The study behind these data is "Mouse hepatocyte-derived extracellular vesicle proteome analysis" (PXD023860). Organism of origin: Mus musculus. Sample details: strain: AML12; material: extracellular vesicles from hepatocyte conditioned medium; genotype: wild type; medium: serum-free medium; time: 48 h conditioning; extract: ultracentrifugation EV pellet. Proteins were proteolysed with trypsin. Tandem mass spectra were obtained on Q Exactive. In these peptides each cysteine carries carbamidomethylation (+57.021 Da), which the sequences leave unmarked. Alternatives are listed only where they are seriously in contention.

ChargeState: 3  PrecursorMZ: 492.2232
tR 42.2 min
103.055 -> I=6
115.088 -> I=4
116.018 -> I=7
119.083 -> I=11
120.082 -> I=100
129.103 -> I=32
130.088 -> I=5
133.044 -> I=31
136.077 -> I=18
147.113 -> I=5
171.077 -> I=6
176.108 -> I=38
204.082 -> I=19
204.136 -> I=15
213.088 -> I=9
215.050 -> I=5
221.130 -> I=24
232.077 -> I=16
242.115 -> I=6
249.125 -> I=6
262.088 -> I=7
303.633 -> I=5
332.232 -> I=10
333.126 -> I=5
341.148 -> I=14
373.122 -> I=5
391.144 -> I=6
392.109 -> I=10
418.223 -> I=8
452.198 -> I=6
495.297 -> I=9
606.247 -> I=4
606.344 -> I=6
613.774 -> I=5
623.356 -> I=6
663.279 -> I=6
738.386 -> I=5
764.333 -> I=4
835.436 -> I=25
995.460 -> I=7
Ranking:
- FTCACPDQYKGK (prob. 99%)
Chemical formula: C63H95N17O20S2
Source protein: Factor VII-activating protease (Habp2, Q8K0D2)
Residues whose order the peaks leave open: F1-T2, C3-A4
Identified fragments: 147.113 is y1 +K, 204.136 is y2 +G, 332.232 is y3 +K, 495.297 is y4 +Y, 623.356 is y5 +Q, 738.386 is y6 +D, 835.436 is y7 +P, 418.223 is y7++, 995.460 is y8 +C, 613.774 is y10++ +CA, 249.125 is b2 +FT, 129.103 is y1-H2O, 130.088 is y1-NH3, 391.144 is b3-H2O, 221.130 is a2, 204.082 is int(CA-CO), 213.088 is int(PD), 232.077 is int(CA), 262.088 is int(TC), 333.126 is int(TCA), 341.148 is int(PDQ), 373.122 is int(CPD), 392.109 is int(CAC), 120.082 is F immonium, 133.044 is C(cam) immonium, 136.077 is Y immonium